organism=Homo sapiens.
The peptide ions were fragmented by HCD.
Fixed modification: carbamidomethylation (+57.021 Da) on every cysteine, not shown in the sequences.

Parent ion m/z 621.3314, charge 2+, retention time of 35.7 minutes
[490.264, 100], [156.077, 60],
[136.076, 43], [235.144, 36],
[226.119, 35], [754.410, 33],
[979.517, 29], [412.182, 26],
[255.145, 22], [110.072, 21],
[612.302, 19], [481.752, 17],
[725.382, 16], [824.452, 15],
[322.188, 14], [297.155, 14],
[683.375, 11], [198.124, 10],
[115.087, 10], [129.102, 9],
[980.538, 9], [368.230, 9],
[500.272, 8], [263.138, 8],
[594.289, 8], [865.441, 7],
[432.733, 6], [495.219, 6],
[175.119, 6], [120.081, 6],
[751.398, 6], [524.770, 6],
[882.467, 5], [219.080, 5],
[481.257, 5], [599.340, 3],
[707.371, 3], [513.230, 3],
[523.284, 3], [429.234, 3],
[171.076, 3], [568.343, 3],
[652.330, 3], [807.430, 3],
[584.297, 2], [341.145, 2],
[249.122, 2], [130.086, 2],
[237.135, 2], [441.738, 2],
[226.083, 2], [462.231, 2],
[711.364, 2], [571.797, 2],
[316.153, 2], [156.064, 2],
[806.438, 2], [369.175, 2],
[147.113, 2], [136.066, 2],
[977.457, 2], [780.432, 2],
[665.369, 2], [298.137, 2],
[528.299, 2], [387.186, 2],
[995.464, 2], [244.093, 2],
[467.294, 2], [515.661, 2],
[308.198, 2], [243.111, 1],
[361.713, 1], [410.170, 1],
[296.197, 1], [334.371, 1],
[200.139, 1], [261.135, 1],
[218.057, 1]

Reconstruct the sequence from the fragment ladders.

A precursor at m/z 621.3314 with charge 2+ means a neutral mass of 1240.648 Da.

y ladder (C-terminus first), start = water + proton (19.018):
y1 156.077: +137.059 = H
y2 255.145: +99.068 = V
y3 368.230: +113.085 = L/I
y4 467.294: +99.064 = V
y5 568.343: +101.049 = T
y6 683.375: +115.032 = D
y7 754.410: +71.035 = A
y8 882.467: +128.057 = Q
y9 979.517: +97.050 = P
Delta mass, final y ion to intact peptide (MH+): 262.14 = a mass that would fit V + Y

That gives [gap 262.14]PQADTVLVH; these steps do not settle the rest. I and L are not distinguished.

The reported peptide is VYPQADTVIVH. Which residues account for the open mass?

The gap of 262.14 is VY, calculated 262.132.
Its calculated mass is 1240.645 Da, and the precursor gives 1240.648.

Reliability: confident, 99%
Peak annotations:
| m/z | ion |
|---|---|
| 490.264 | y9++ |
| 156.077 | y1 |
| 136.076 | immonium Y |
| 235.144 | a2 |
| 226.119 | internal-PQ |
| 754.410 | y7 |
| 979.517 | y9 |
| 412.182 | internal-PQAD |
| 255.145 | y2 |
| 110.072 | immonium H |
| 612.302 | internal-PQADTV |
| 481.752 | y9-NH3++ |
| 297.155 | internal-PQA |
| 683.375 | y6 |
| 198.124 | internal-PQ-CO |
| 368.230 | y3 |
| 263.138 | b2 |
| 865.441 | y8-NH3 |
| 432.733 | y8-H2O++ |
| 882.467 | y8 |
| 481.257 | y9-H2O++ |
| 513.230 | internal-PQADT |
| 429.234 | internal-DTVI |
| 568.343 | y5 |
| 237.135 | y2-H2O |
| 441.738 | y8++ |
| 571.797 | y10++ |
| 316.153 | internal-DTV |
| 665.369 | y6-H2O |
| 298.137 | internal-DTV-H2O |
| 387.186 | internal-ADTV |
| 467.294 | y4 |